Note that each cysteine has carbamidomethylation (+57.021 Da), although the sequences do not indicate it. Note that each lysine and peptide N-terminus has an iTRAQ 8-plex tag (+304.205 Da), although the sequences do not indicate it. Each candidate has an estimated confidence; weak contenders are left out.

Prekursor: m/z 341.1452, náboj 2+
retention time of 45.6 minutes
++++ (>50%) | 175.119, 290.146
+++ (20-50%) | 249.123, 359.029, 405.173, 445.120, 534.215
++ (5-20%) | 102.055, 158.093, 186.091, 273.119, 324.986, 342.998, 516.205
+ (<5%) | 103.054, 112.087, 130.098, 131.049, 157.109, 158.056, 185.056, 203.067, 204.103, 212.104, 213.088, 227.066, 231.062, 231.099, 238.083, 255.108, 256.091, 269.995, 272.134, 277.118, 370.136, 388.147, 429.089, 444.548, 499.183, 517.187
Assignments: nothing assigned
Rank 1: no confident match
Precursor neutral mass: 680.276 Da

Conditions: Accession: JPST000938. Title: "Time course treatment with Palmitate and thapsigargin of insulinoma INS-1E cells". Species: Rattus rattus. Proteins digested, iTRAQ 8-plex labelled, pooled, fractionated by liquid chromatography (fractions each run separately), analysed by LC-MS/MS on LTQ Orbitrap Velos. Sample conditions: material: INS-1E insulinoma cells; strain: INS-1E. enzyme=trypsin. Precursors were fragmented using HCD; instrument: LTQ Orbitrap Velos.